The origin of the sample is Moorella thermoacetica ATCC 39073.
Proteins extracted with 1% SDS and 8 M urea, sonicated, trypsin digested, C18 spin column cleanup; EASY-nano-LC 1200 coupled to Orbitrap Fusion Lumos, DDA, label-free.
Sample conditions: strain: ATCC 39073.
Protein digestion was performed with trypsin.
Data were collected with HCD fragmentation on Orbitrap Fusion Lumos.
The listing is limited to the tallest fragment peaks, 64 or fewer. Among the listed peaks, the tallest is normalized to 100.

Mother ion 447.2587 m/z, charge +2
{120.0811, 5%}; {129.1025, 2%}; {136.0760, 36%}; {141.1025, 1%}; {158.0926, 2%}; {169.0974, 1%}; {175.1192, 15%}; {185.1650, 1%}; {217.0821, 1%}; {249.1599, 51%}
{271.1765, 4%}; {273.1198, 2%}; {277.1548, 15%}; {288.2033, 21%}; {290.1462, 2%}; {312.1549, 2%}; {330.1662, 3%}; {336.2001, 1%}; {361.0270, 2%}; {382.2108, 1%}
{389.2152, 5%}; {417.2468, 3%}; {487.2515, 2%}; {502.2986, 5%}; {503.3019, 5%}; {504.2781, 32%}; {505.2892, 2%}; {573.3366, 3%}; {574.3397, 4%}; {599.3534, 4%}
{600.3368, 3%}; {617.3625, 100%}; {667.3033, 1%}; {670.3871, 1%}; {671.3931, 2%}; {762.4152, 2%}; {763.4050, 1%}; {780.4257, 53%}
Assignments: 175.1192: y1, 288.2033: y2, 417.2468: y3, 504.2781: y4, 617.3625: y5, 780.4257: y6, 277.1548: b2, 158.0926: y1-NH3, 271.1765: y2-NH3, 487.2515: y4-NH3, 599.3534: y5-H2O, 600.3368: y5-NH3, 762.4152: y6-H2O, 763.4050: y6-NH3, 249.1599: a2, 217.0821: int(SE), 312.1549: int(LSE-H2O), 330.1662: int(LSE), 136.0760: imm. Y
Proposed sequence: IYLSEIR
Conf.: very high
Other candidates: none close
Error: +1.2 ppm
Bond coverage: 6 of 6
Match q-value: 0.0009
Measured neutral mass: 892.503 Da